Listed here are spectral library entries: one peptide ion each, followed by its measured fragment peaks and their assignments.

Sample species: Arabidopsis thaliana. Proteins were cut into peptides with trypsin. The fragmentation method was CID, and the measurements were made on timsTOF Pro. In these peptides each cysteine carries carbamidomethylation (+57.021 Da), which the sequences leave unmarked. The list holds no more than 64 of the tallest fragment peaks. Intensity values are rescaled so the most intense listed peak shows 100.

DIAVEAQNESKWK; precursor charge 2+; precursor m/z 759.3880
201.128 (3)[a2] 230.118 (4) 299.176 (3) 300.148 (6) 300.161 (4)[b3]
302.174 (3) 333.192 (4)[y2] 333.206 (7) 334.205 (3) 343.179 (3)
355.129 (3) 399.230 (3)[b4] 411.129 (3) 423.228 (4) 429.260 (4)
431.208 (3) 459.226 (3)[internal NESK] 460.238 (4)[y7^2+] 461.292 (4)[y3] 483.254 (5)
495.759 (3)[y8^2+] 528.272 (6)[b5] 530.242 (4) 549.326 (5) 552.295 (4)
555.209 (7) 574.260 (4) 599.311 (3)[b6] 599.343 (3) 609.823 (17)[y10^2+]
610.869 (3) 611.509 (3) 626.372 (4) 645.338 (9)[y11^2+] 645.363 (4)
645.840 (15) 647.343 (3) 678.311 (4) 685.860 (3) 686.859 (4)
706.878 (3) 733.386 (3) 736.888 (5) 744.686 (3) 750.941 (6)
763.386 (3) 773.463 (3) 774.411 (3) 791.413 (15)[y6] 791.453 (3)
844.415 (5) 857.365 (3) 919.488 (11)[y7] 970.426 (4) 990.477 (5)
990.531 (9)[y8] 1014.695 (3) 1017.694 (4) 1018.454 (5) 1102.552 (4)
1119.551 (22)[y9] 1237.837 (3) 1289.669 (7)[y11] 1517.788 (100)
Reliability: high, 99%

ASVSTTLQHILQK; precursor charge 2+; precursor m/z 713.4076
258.148 (4)[b3] 347.162 (4) 350.839 (4) 388.263 (14)[y3] 407.208 (6)
423.211 (4) 429.264 (4) 441.284 (4) 458.234 (5) 485.266 (4)
493.745 (5) 494.257 (4) 495.773 (4) 501.347 (8)[y4] 501.724 (6)
512.257 (5) 529.280 (4) 529.733 (5) 530.747 (4) 530.805 (5)
532.322 (6)[y9-18^2+] 532.788 (4) 541.330 (4)[y9^2+] 543.829 (8) 557.824 (4)
567.340 (5) 576.330 (4)[b11^2+] 582.806 (6) 591.341 (4) 604.357 (9)
625.887 (4) 634.380 (18)[y11^2+] 636.329 (4) 638.403 (11)[y5] 640.426 (6)
653.344 (4) 673.887 (4) 674.390 (5) 677.893 (4)[y12^2+] 677.927 (4)
686.397 (5) 689.385 (5) 695.411 (7) 705.401 (4) 734.385 (4)
750.459 (4) 754.365 (5) 761.433 (7) 766.458 (5)[y6] 766.476 (11)
809.422 (3) 810.499 (4) 825.527 (5) 879.552 (8)[y7] 980.609 (12)[y8]
993.572 (6) 1038.573 (7)[b10] 1064.639 (4)[y9-17] 1081.642 (8)[y9] 1082.663 (4)
1115.697 (4) 1168.678 (11)[y10] 1168.687 (28) 1425.825 (100)[parent]
Reliability: high, 99%